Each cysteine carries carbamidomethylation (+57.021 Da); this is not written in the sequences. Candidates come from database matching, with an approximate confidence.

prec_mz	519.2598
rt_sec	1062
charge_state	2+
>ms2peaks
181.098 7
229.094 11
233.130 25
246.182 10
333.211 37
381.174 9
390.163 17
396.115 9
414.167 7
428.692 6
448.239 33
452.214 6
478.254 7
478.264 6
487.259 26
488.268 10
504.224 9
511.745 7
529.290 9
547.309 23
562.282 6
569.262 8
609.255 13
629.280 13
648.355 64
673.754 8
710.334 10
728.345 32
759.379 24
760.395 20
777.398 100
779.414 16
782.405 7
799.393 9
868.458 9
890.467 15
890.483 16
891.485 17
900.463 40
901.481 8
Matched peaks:
y2 +VK	246.182
y3 +S	333.211
y4 +D	448.239
y5 +V	547.309
y6 +T	648.355
y7 +E	777.398
y8 +L	890.483
b3 +M[Oxidation]LE	390.163
y5-H2O	529.290
y7-H2O	759.379
b7-CH4SO	728.345
a2	233.130
y8 isotope	891.485
Candidate peptides:
* M[Oxidation]LETVDSVK: secure
PTMs: oxidation on M1 | Chemical formula: C43H76N10O17S | Precursor error: -5.8 ppm | Backbone bonds with an ion: 7 of 8 | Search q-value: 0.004 | Protein match: Pyridoxal phosphate homeostasis protein (PLPBP, O94903) | Protein positions: 113-121 | Taxon: Homo sapiens | Order not fixed by the main ion series: V8-K9

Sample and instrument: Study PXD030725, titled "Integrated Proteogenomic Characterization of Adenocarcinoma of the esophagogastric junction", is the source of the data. The sample is from Homo sapiens. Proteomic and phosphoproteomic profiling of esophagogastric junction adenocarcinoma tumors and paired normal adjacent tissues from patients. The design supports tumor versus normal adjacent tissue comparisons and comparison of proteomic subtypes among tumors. Sample conditions: material: esophagogastric junction tissue. Proteins were cut into peptides with trypsin. The spectra were recorded on autoflex.